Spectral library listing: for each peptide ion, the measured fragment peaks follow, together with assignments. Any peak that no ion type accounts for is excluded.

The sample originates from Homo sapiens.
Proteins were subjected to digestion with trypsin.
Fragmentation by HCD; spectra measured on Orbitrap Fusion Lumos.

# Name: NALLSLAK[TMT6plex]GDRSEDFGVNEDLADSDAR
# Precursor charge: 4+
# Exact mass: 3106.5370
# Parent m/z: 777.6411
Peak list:
246.156	100 (y_2)
952.507	81 (b_16(2+))
634.279	74 (y_6)
850.463	52 (b_14(2+))
862.390	45 (y_8)
299.172	45 (b_3)
747.365	44 (y_7)
563.242	43 (y_5)
448.216	42 (y_4)
158.092	34 (a_2)
1181.095	24 (b_20(2+))
1002.040	20 (b_17(2+))
175.119	20 (y_1)
186.087	19 (b_2)
1105.476	19 (y_10)
991.434	16 (y_9)
943.997	14 (b_16-NH3(2+))
923.991	11 (b_15(2+))
1172.580	10 (b_20-NH3(2+))
244.092	10 (internal-NE)
937.464	10 (y_24(3+) M+1)
1059.060	10 (b_18(2+))
359.120	9 (internal-NED)
841.953	9 (b_14-NH3(2+))
230.170	9 (tag ion)
201.123	8 (internal-LS)
226.082	7 (internal-NE-H2O)
899.437	7 (y_23(3+))
229.129	7 (y_2-NH3)
973.422	7 (y_9-H2O)
792.953	7 (b_13(2+))
1212.721	6 (b_10)
282.145	6 (b_3-NH3)
216.098	6 (y_4-NH3(2+))
841.459	5 (b_14-H2O(2+))
937.131	5 (y_24(3+))
281.161	5 (b_3-H2O)
Confidence: confident, 99%

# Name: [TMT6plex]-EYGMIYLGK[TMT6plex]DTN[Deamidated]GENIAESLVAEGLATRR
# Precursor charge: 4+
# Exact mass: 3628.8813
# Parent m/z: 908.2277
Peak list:
893.475	100 (y_17(2+))
1073.032	84 (b_15(2+))
904.227	80 (prec-NH3(4+) M+1)
922.979	78 (b_12(2+))
175.119	67 (y_1)
337.209	64 (y_6(2+))
823.422	59 (b_5)
814.940	57 (b_10(2+))
230.170	56 (tag ion)
1002.018	54 (y_19(2+) M+1)
710.340	50 (b_4)
1016.513	47 (b_14(2+) M+1)
856.464	46 (y_8-NH3)
986.479	45 (b_6)
1001.510	38 (y_19(2+))
903.979	36 (prec-NH3(4+))
359.214	35 (b_1)
136.076	35 (imm Y)
1016.009	32 (b_14(2+))
587.341	29 (y_11(2+) M+1)
1264.624	28 (b_19-NH3(2+))
873.486	27 (y_8)
757.429	26 (b_9(2+))
1129.573	25 (b_16(2+))
955.526	23 (y_9-NH3)
1152.591	22 (b_28(3+))
586.839	21 (y_11(2+))
673.412	20 (y_6)
1155.649	19 (y_11-NH3)
656.389	18 (y_6-NH3)
579.294	18 (b_3)
844.449	18 (y_22(3+))
1059.034	17 (y_20(2+))
1099.556	16 (b_7)
785.429	15 (y_7-NH3)
951.482	15 (b_13(2+))
1229.616	14 (b_18(2+))
Confidence: confident, 98%